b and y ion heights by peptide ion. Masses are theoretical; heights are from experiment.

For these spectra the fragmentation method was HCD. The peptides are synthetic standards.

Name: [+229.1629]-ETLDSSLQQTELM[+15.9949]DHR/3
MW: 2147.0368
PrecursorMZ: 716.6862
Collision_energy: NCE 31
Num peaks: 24
175.119 14 y1
312.178 54 y2
344.166 2 y5(2+)
359.213 2 b1
427.205 9 y3
459.211 7 y7(2+)
460.260 5 b2
523.240 5 y8(2+)
573.345 15 b3
574.240 13 y4
587.269 5 y9(2+)
643.812 4 y10(2+)
687.324 23 y5
688.371 38 b4
775.404 24 b5
816.367 27 y6
862.436 100 b6
917.415 45 y7
975.520 52 b7
987.470 2 b15(2+)
1045.473 33 y8
1103.578 30 b8
1173.532 14 y9
1231.637 4 b9

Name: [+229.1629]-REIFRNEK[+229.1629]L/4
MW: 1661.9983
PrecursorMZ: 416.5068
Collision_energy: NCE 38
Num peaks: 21
132.102 14 y1
193.639 17 b1(2+)
258.161 13 b2(2+)
311.194 9 b5(3+)
314.703 6 b3(2+)
349.208 5 b6(3+)
386.271 6 b1
388.237 100 b4(2+)
392.223 12 b7(3+)
444.777 7 y5(2+)
466.287 12 b5(2+)
489.360 26 y2
518.311 32 y6(2+)
523.309 9 b6(2+)
574.853 15 y7(2+)
587.830 17 b7(2+)
618.402 6 y3
628.398 3 b3
639.374 8 y8(2+)
732.445 6 y4
775.466 2 b4

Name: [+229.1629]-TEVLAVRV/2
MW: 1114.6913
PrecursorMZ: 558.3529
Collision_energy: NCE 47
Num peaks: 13
118.086 2 y1
274.187 14 y2
331.218 16 b1
373.256 4 y3
444.293 7 y4
460.260 74 b2
499.813 5 b7(2+)
557.377 24 y5
559.329 100 b3
656.445 9 y6
672.413 74 b4
743.450 43 b5
785.488 4 y7

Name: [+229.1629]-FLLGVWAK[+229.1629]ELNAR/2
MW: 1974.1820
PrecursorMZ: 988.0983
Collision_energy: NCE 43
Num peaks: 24
175.119 18 y1
246.156 6 y2
360.199 6 y3
377.239 100 b1
473.283 20 y4
490.323 57 b2
515.814 1 y7(2+)
602.326 5 y5
603.407 19 b3
660.428 31 b4
687.439 3 b8(2+)
751.960 3 b9(2+)
759.497 14 b5
808.502 2 b10(2+)
865.524 2 b11(2+)
945.576 4 b6
959.584 3 y6
1016.613 2 b7
1030.621 5 y7
1216.700 8 y8
1315.768 2 y9
1372.790 7 y10
1485.874 5 y11
1598.958 3 y12

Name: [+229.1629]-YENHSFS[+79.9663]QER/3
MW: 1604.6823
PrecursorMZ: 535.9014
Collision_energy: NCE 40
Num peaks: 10
175.119 43 y1
304.162 6 y2
387.193 23 b4(2+)
393.234 19 b1
430.709 11 b5(2+)
432.220 10 y3
504.243 2 b6(2+)
522.276 49 b2
636.319 100 b3
773.378 3 b4

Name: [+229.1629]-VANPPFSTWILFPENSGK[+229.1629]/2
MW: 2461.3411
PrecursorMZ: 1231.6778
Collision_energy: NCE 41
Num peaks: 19
329.239 68 b1
376.276 14 y1
400.276 72 b2
433.297 20 y2
514.319 100 b3
520.329 19 y3
611.371 15 b4
617.356 4 y9(2+)
634.372 24 y4
763.415 4 y5
855.493 7 b6
860.468 88 y6
942.525 12 b7
1007.536 22 y7
1043.572 8 b8
1120.620 8 y8
1229.652 4 b9
1233.704 4 y9
1342.736 2 b10

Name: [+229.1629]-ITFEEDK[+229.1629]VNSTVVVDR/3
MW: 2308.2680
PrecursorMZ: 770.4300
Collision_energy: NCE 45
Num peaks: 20
175.119 100 y1
290.146 6 y2
343.254 38 b1
389.214 6 y3
444.302 20 b2
488.283 6 y4
587.351 6 y5
591.370 10 b3
661.374 9 b7(2+)
673.404 4 y10(2+)
688.399 5 y6
710.908 2 b8(2+)
720.413 13 b4
767.930 3 b9(2+)
775.431 10 y7
811.445 2 b10(2+)
849.456 6 b5
889.474 6 y8
964.482 19 b6
988.542 4 y9

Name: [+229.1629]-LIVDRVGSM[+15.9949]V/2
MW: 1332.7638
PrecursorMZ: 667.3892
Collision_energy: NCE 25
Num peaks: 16
265.122 17 y2
343.254 100 b1
352.154 6 y3
409.175 8 y4
413.771 24 b5(2+)
456.338 48 b2
463.305 10 b6(2+)
491.816 5 b7(2+)
508.244 6 y5
535.332 12 b8(2+)
608.850 44 b9(2+)
664.345 64 y6
670.434 88 b4
779.372 7 y7
878.440 15 y8
991.524 26 y9

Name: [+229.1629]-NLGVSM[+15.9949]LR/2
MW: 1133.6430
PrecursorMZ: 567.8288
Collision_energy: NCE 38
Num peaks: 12
175.119 100 y1
288.203 20 y2
344.213 65 b1
435.238 2 y3
457.297 33 b2
514.319 56 b3
613.387 69 b4
678.360 9 y6
700.419 57 b5
791.444 6 y7
847.455 13 b6
960.539 4 b7

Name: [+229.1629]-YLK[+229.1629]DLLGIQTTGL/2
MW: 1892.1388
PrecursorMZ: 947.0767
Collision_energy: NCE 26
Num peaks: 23
189.123 4 y2
290.171 6 y3
391.219 10 y4
393.234 7 b1
506.318 5 b2
519.277 21 y5
602.889 26 b6(2+)
631.400 17 b7(2+)
632.361 2 y6
687.942 47 b8(2+)
689.383 7 y7
751.971 100 b9(2+)
802.495 96 b10(2+)
853.019 92 b11(2+)
863.576 4 b3
881.529 61 b12(2+)
915.551 15 y9
978.602 25 b4
1091.687 7 b5
1204.771 15 b6
1374.876 16 b8
1387.836 2 y11
1502.935 4 b9